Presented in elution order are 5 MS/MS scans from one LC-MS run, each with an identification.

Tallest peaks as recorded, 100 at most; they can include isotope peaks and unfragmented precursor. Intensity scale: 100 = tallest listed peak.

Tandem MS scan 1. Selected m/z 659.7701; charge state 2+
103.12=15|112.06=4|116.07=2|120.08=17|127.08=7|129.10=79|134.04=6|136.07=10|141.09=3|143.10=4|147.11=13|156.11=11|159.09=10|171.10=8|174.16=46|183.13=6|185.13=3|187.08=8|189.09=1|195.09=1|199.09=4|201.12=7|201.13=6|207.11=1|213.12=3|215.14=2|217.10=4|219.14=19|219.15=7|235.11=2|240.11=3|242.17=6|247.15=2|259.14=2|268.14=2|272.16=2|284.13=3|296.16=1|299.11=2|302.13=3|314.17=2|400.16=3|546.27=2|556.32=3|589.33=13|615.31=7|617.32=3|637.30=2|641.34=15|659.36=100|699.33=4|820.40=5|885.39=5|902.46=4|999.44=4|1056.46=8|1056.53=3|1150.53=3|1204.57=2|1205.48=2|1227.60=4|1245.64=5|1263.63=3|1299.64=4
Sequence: VFWHEGENGED (confidence 0.85)
Formula: C58H75N15O21
Backbone bonds with an ion: 6 of 10
Measured neutral mass: 1317.526 Da
Cleavage: one end was not made by the enzyme
Fragment ions:
  134.04 y_1
  247.15 b_2
  699.33 b_5
  885.39 b_7
  999.44 b_8
  1056.46 b_9
  219.15 a_2
  120.08 imm F

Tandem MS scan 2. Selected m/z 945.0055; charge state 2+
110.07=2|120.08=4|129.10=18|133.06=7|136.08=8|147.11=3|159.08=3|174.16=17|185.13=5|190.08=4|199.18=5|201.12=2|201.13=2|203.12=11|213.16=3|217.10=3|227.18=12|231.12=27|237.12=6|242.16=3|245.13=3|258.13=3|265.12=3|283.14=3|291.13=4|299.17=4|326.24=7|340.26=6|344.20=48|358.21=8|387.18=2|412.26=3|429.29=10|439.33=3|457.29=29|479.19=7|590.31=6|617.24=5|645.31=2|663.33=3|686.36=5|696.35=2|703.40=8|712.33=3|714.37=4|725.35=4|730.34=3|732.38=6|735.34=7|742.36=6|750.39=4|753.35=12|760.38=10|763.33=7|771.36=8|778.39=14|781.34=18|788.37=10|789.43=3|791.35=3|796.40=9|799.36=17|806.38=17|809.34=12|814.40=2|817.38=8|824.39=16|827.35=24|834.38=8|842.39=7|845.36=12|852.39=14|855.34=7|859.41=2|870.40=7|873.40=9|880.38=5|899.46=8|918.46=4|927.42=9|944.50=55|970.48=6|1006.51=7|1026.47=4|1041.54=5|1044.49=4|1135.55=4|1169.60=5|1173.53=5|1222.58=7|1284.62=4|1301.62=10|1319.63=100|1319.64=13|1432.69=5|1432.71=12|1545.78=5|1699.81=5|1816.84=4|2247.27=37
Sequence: MVILLPSESTDLNTVEK (confidence 0.99)
Formula: C82H141N19O29S
Backbone bonds with an ion: 10 of 16
Measured neutral mass: 1887.996 Da
Cleavage: one end was not made by the enzyme
Fragment ions:
  147.11 y_1
  590.31 y_5
  703.40 y_6
  1006.51 y_9
  1135.55 y_10
  1222.58 y_11
  1319.63 y_12
  1432.71 y_13
  231.12 b_2
  344.20 b_3
  457.29 b_4
  129.10 y_1-H2O
  1301.62 y_12-H2O
  203.12 a_2
  429.29 a_4
  326.24 int VIL
  340.26 int ILL
  439.33 int VILL
  617.24 int PSESTD

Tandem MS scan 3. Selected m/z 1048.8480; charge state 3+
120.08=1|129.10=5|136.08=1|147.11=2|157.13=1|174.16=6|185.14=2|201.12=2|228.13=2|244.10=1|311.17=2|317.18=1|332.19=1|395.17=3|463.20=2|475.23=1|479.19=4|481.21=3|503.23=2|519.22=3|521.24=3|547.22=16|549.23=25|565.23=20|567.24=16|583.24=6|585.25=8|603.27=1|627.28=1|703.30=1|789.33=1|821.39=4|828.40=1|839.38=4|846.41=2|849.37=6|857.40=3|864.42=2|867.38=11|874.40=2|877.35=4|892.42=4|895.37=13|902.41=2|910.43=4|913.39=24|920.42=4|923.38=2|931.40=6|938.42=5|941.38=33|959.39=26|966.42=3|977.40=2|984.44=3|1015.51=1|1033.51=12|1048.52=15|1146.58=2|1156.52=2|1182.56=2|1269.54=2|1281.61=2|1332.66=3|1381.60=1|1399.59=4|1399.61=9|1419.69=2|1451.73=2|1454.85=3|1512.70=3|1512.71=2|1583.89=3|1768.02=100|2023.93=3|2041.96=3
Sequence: DIGLEYHQEANEIVISGEIPDITTEETK picked at isotope +1 (confidence 0.90)
Formula: C136H215N33O52
Backbone bonds with an ion: 9 of 27
Measured neutral mass: 3143.522 Da (M+1 peak)
Fragment ions:
  147.11 y_1
  1033.51 y_9
  1146.58 y_10
  1332.66 y_12
  1419.69 y_13
  828.40 b_7
  1156.52 b_10
  1399.61 b_12
  1512.70 b_13
  129.10 y_1-H2O
  627.28 b_11-NH3++
  1381.60 b_12-H2O
  201.12 a_2
  1048.52 parent+++
  136.08 imm Y

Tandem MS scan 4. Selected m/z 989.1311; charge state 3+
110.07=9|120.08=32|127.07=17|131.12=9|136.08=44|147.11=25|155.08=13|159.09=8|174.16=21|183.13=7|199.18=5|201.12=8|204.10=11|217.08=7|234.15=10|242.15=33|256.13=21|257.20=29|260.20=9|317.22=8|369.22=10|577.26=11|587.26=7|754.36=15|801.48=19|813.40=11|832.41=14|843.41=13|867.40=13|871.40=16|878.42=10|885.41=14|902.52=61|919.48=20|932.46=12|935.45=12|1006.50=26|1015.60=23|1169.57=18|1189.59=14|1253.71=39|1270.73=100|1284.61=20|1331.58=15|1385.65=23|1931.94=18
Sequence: LQYFFNAVNNFGYTDYSSEQLDLSK picked at isotope +2 (confidence 0.85)
Formula: C136H191N31O44
Backbone bonds with an ion: 8 of 24
Measured neutral mass: 2964.371 Da (M+2 peak)
Fragment ions:
  234.15 y_2
  919.48 y_8
  1006.50 y_9
  1169.57 y_10
  1284.61 y_11
  1385.65 y_12
  242.15 b_2
  813.40 b_6
  867.40 b_7-NH3
  120.08 imm F
  136.08 imm Y

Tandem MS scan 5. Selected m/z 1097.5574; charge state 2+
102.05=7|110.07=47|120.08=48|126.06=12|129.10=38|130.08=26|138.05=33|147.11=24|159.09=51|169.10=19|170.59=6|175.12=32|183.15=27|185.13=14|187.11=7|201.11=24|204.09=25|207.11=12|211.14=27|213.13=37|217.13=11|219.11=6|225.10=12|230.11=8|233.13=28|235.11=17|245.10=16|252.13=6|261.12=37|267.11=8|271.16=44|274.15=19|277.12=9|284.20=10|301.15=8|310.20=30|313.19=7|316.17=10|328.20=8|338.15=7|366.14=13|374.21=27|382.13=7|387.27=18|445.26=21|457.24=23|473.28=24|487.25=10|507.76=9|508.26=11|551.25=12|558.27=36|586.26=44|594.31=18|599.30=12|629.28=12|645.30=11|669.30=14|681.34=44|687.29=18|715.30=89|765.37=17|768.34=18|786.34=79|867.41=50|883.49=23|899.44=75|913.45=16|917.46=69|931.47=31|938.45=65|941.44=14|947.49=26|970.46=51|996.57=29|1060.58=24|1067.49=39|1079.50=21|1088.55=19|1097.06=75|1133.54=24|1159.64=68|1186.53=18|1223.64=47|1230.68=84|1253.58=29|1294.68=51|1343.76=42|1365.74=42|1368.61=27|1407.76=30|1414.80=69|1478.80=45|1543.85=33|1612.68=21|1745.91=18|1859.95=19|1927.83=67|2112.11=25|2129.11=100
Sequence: SFVDHEALAYLM(ox)LANDLVR picked at isotope +1 (confidence 0.99)
Formula: C98H153N25O30S
Backbone bonds with an ion: 11 of 18
Measured neutral mass: 2193.100 Da (M+1 peak)
Fragment ions:
  175.12 y_1
  387.27 y_3
  947.49 y_8
  1060.58 y_9
  1223.64 y_10
  1294.68 y_11
  1407.76 y_12
  1478.80 y_13
  1859.95 y_16
  235.11 b_2
  586.26 b_5
  715.30 b_6
  786.34 b_7
  970.46 b_9
  1133.54 b_10
  1159.64 y_10-CH4SO
  1230.68 y_11-CH4SO
  1343.76 y_12-CH4SO
  1414.80 y_13-CH4SO
  1543.85 y_14-CH4SO
  316.17 b_3-H2O
  558.27 b_10-H2O++
  207.11 a_2
  338.15 int HEA
  374.21 int LM(ox)L
  382.13 int DHE
  110.07 imm H
  120.08 imm F

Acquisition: The proteins underwent trypsin digestion.